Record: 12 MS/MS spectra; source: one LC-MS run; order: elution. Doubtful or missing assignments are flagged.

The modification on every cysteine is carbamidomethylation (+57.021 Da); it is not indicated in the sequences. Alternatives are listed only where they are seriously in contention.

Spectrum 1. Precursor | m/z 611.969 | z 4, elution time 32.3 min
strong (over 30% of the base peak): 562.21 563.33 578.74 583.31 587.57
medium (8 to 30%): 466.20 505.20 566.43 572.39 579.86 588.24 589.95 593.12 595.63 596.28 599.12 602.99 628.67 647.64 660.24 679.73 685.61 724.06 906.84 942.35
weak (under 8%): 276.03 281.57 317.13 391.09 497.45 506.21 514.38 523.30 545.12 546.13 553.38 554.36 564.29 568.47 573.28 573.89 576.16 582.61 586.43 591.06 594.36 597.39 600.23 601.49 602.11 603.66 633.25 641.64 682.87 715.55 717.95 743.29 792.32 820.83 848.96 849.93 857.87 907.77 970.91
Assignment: DCKEEENKS(+79.97)SS(+79.97)EGGDAGNDTR (prob. 40%); else DCKEEENKSS(+79.97)S(+79.97)EGGDAGNDTR (prob. 30%); else DCKEEENKS(+79.97)S(+79.97)SEGGDAGNDTR (prob. 25%)
Annotated peaks (best match):
y(3) 391.09
y(4) 505.20
y(4) isotope 506.21
y(5) 562.21
b(15)-98^3 572.39
parent-98^4 587.57
b(10)-98^2 or y(16)^3 595.63
b(16)^3 628.67
y(6) 633.25
b(17)^3 647.64
b(18)^3 685.61
b(19)^3 or y(19)^3 724.06
b(12)-98^2 743.29
b(12)^2 792.32
b(13)^2 820.83
b(15)-98^2 857.87
b(15)^2 906.84
b(16)^2 942.35
b(17)^2 970.91

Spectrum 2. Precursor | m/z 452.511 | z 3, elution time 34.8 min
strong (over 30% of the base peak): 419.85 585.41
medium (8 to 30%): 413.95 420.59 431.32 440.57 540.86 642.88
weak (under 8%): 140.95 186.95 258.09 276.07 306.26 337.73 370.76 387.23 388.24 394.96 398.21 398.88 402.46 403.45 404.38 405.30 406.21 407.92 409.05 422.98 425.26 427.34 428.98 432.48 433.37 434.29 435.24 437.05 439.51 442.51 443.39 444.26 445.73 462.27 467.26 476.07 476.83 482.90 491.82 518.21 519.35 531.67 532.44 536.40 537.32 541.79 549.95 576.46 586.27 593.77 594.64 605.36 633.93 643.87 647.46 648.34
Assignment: ADAHS(+79.97)M(+15.99)ELEEK (prob. 99%)
Residues whose order the peaks leave open: A3-H4, S5-E7
Annotated peaks:
b(2) 186.95
y(2) 276.07
b(7)-98^2 370.76
b(4) 394.96
y(3) 405.30
y(3) isotope 406.21
b(8)-98^2 427.34
b(8)^2 476.07
b(9)-98^2 491.82
y(4) 518.21
y(4) isotope 519.35
y(9)-98^2 536.40
b(9)^2 or y(8)-18^2 540.86
y(9)^2 585.41
b(10)^2 605.36
y(10)^2 642.88

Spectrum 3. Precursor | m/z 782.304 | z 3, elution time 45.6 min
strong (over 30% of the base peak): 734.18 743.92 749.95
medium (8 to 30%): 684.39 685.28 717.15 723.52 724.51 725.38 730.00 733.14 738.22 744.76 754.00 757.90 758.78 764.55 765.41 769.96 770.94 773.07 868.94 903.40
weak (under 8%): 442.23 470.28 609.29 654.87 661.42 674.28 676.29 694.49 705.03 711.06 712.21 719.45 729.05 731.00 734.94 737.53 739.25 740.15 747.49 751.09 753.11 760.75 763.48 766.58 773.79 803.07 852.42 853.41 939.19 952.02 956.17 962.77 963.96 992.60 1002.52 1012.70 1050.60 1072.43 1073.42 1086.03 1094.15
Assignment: RASYDSVEDS(+79.97)SESENS(+79.97)PVAR (prob. 30%); else RAS(+79.97)YDSVEDSSESENS(+79.97)PVAR (prob. 20%); else RASYDS(+79.97)VEDSSESENS(+79.97)PVAR (prob. 20%); else RASYDSVEDSS(+79.97)ESENS(+79.97)PVAR (prob. 20%)
Annotated peaks (best match):
y(4) 442.23
y(5) 609.29
b(12)-98^2 654.87
y(12)^2 719.45
y(6) 723.52
b(13)-18^2 738.22
parent-98^3 749.95
y(7) 852.42
b(15)^2 868.94
b(16)-98^2 903.40
b(17)-98^2 952.02

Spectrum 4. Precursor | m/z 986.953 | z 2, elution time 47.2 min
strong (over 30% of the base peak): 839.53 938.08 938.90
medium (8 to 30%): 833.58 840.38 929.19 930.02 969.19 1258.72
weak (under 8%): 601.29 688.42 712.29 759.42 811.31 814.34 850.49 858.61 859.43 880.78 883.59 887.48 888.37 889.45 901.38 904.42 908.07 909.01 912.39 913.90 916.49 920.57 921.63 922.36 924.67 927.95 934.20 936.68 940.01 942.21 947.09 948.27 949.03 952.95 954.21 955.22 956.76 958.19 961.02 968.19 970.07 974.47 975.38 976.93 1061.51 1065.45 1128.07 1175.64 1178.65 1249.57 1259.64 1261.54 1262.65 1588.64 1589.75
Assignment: SAKS(+79.97)EESLSSQASGAGLQR (prob. 65%); else S(+79.97)AKSEESLSSQASGAGLQR (prob. 30%)
Annotated peaks (best match):
y(6) 601.29
y(7) 688.42
b(6) 712.29
y(8) 759.42
b(8)-98 814.34
y(9) 887.48
b(9)-98 901.38
b(8) 912.39
parent-98^2 938.08
y(10) 974.47
y(10) isotope 975.38
y(11) 1061.51
y(13) 1261.54
y(13) isotope 1262.65
y(16)-98 1588.64
y(16)-98 isotope 1589.75

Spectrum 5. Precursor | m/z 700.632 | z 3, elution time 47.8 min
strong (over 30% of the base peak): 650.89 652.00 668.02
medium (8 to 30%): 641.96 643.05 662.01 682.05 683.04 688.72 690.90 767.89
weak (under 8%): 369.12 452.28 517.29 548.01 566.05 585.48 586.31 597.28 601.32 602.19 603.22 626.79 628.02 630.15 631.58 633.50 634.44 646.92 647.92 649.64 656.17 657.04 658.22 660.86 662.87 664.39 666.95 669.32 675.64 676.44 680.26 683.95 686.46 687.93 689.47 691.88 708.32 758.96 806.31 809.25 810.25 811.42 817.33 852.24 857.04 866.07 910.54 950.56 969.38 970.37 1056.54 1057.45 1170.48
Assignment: (+42.01)-AS(+79.97)PTSPGPEGGACTPQNPPR (prob. 80%); else (+42.01)-ASPTS(+79.97)PGPEGGACTPQNPPR (prob. 15%); else (+42.01)-ASPT(+79.97)SPGPEGGACTPQNPPR (prob. 5%)
Annotated peaks (best match):
y(3) 369.12
b(12)-98^2 517.29
y(12)^2 641.96
parent-98^3 668.02
y(13)-18^2 682.05
y(13)^2 690.90
y(6) 708.32
y(15)^2 767.89
y(16)^2 811.42
y(18)^2 910.54
y(8) 969.38
y(8) isotope 970.37

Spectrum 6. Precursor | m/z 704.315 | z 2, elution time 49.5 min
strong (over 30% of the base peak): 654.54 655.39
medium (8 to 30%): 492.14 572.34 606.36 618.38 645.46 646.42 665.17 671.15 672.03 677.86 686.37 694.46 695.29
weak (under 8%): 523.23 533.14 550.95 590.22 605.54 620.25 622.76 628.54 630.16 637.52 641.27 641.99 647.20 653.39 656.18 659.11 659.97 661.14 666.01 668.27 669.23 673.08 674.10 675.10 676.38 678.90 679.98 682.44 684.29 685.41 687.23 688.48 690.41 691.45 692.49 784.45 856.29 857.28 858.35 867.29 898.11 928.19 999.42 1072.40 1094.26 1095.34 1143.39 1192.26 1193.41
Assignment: YTAGSAS(+79.97)PTPTFK (prob. 95%); else YTAGSASPT(+79.97)PTFK (prob. 5%)
Residues whose order the peaks leave open: Y1-T2, G4-A6, S7-T9, P10-K13
Annotated peaks (best match):
y(4) 492.14
b(6)-18 533.14
y(11)^2 572.34
b(7)-98 620.25
parent-98^2 655.39
parent-18^2 695.29
y(7) 857.28
y(10) 1072.40
y(11) 1143.39

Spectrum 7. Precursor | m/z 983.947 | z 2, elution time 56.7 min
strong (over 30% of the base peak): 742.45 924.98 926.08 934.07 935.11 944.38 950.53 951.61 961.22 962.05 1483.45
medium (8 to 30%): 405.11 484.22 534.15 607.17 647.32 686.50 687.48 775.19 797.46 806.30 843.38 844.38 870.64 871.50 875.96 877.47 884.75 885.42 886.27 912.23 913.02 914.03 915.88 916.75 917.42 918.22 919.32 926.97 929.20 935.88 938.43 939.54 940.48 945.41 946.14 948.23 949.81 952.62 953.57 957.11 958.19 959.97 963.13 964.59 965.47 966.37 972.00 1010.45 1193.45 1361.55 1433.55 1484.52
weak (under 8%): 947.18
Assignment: IIEQPECSS(+79.97)PVIETER (prob. 99%)
Residues whose order the peaks leave open: I1-E3, P5-S8, P10-V11, T14-R16
Annotated peaks:
y(3) 405.11
b(4) 484.22
y(4) 534.15
y(5) 647.32
y(12)^2 742.45
y(13)^2 806.30
y(7) 843.38
y(7) isotope 844.38
y(8) 1010.45
b(12) 1433.55
y(12) 1483.45
y(12) isotope 1484.52

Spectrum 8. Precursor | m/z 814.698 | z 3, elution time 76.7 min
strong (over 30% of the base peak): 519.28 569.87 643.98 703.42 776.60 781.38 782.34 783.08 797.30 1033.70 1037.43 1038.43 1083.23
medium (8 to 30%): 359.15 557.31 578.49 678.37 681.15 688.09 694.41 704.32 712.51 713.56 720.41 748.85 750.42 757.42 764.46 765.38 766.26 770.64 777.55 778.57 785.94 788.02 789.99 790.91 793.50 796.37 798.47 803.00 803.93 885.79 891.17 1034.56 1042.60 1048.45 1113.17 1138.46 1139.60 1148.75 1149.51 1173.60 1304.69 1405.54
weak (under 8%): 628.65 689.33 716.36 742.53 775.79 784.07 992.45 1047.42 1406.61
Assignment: MQVPTAEEMSSLTPESS(+79.97)PELAK (prob. 60%); else MQVPTAEEMSSLTPES(+79.97)SPELAK (prob. 30%)
Annotated peaks (best match):
b(3) 359.15
y(9)^2 519.28
y(5) or b(5) 557.31
y(10)^2 569.87
b(12)-18^2 643.98
b(13)-18^2 694.41
b(13)^2 703.42
y(13)^2 713.56
b(7) 757.42
y(9) 1037.43
y(9) isotope 1038.43
y(19)^2 1042.60
b(19)-18^2 1047.42
b(20)^2 1113.17
y(10) 1138.46
b(21)-18^2 1139.60
b(21)^2 1148.75
b(12) 1304.69
b(13) 1405.54
b(13) isotope 1406.61

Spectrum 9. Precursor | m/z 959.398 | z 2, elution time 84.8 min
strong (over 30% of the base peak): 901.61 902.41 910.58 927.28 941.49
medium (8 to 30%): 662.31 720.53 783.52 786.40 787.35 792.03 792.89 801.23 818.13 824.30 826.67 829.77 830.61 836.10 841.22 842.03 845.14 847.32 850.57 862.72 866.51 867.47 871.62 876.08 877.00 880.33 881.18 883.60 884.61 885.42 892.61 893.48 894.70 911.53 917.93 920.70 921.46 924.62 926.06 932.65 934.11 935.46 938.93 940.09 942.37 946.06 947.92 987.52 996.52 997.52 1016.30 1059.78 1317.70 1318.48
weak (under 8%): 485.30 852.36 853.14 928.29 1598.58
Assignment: SATSSS(+79.97)PGS(+79.97)PLHSLETSL (prob. 60%); else SATSSS(+79.97)PGS(+79.97)PIHSLETSL (prob. 15%); else SATS(+79.97)SSPGS(+79.97)PIHSLETSL (prob. 10%); else SATSS(+79.97)SPGS(+79.97)PIHSLETSL (prob. 10%)
Annotated peaks (best match):
y(7) 786.40
b(9)-98 824.30
b(17)-98^2 845.14
y(16)^2 880.33
parent-98^2 910.58
y(9) 996.52
y(9) isotope 997.52
y(12) 1317.70
b(15) 1598.58

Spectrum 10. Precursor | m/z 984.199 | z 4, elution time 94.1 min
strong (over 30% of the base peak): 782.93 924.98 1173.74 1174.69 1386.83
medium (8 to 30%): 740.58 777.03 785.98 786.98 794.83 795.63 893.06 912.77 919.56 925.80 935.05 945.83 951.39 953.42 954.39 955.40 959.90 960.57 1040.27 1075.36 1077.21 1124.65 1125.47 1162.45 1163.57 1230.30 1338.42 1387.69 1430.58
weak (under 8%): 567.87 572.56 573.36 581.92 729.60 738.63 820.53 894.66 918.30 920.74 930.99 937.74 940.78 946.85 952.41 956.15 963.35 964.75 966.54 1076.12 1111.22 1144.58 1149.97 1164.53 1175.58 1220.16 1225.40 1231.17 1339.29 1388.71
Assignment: AEHICTYSLSPSELPVASVEKDS(+79.97)PES(+79.97)PFEVIIDK (prob. 65%); else AEHICTYSLSPSELPVAS(+79.97)VEKDSPES(+79.97)PFEVIIDK (prob. 15%); else AEHICTYSLSPSELPVAS(+79.97)VEKDS(+79.97)PESPFEVIIDK (prob. 10%)
Annotated peaks (best match):
b(10)^2 581.92
y(20)^3 782.93
b(14)^2 794.83
b(16)^2 893.06
b(17)-18^2 919.56
y(24)^3 924.98
parent-98^4 959.90
y(8) 960.57
y(17)^2 1040.27
b(9) or y(18)^2 1075.36
b(20)-18^2 1077.21
y(20)-98^2 1124.65
y(19)^2 1125.47
b(10)-18 1144.58
b(10) 1162.45
b(10) isotope 1163.57
y(20)^2 1173.74
y(21)^2 1230.30
y(23)^2 1338.42
y(24)^2 1386.83
y(25)^2 1430.58

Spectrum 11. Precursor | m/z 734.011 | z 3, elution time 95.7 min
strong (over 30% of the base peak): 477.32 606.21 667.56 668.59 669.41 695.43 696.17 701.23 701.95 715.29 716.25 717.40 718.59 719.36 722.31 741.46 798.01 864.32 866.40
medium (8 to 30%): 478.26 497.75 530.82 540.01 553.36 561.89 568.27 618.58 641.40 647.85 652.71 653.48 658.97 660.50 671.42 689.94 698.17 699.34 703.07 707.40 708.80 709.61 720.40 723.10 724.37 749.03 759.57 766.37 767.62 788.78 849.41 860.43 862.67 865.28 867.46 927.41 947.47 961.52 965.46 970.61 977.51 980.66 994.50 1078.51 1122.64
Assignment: AGS(+79.97)PGSEVVTLQQFLEESNK (prob. 80%); else AGSPGS(+79.97)EVVTLQQFLEESNK (prob. 20%)
Annotated peaks (best match):
y(4) 477.32
y(4) isotope 478.26
y(8)^2 497.75
b(11)^2 540.01
y(9)^2 561.89
b(7)-98 568.27
y(5) 606.21
b(13)-18^2 658.97
parent-98^3 701.23
y(12)^2 718.59
y(6) 719.36
y(6) isotope 720.40
b(14)^2 741.46
b(15)-98^2 749.03
b(9)-98 766.37
b(15)^2 798.01
y(7)-17 849.41
b(16)^2 862.67
b(9) 864.32
b(9) isotope 865.28
y(7) 866.40
b(18)-18^2 961.52
b(10) 965.46
b(18)^2 970.61
y(8) 994.50
b(11) 1078.51
y(9) 1122.64

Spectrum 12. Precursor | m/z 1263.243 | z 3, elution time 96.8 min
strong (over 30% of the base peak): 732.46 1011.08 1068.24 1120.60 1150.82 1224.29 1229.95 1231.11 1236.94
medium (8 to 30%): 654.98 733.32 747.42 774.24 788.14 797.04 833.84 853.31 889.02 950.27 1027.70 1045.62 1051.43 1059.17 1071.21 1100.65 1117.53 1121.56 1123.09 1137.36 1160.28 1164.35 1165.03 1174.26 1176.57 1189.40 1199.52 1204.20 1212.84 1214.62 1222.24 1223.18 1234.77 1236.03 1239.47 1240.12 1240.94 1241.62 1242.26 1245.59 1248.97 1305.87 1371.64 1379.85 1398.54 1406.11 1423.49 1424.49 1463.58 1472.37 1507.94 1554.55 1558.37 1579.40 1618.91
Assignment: ELEQMDVSS(+79.97)EVNIVNPFALEPTTLDNEDSDTKK (prob. 55%); else ELEQMDVS(+79.97)SEVNIVNPFALEPTTLDNEDSDTKK (prob. 30%)
Annotated peaks (best match):
y(13)^2 732.46
y(14)^2 797.04
y(16)^2 889.02
y(18)^2 1011.08
y(9) 1051.43
y(19)^2 1068.24
y(20)^2 1117.53
y(10) 1164.35
y(21)^2 1174.26
y(25)-98^2 1379.85
b(12)-18 or y(26)-98^2 1423.49
y(13) 1463.58
y(26)^2 1472.37
b(13) 1554.55
y(28)^2 1579.40

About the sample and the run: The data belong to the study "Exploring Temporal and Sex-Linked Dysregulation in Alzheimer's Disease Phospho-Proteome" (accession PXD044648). The sample was taken from Mus musculus. Experimental condition: material: hippocampus; time: 9 months of age; extract: TiO2-enriched phosphopeptides. Proteins were cut into peptides with trypsin. Acquisition: CID on LTQ Orbitrap Elite. Fragment masses are of low resolution, good to about 0.5 m/z.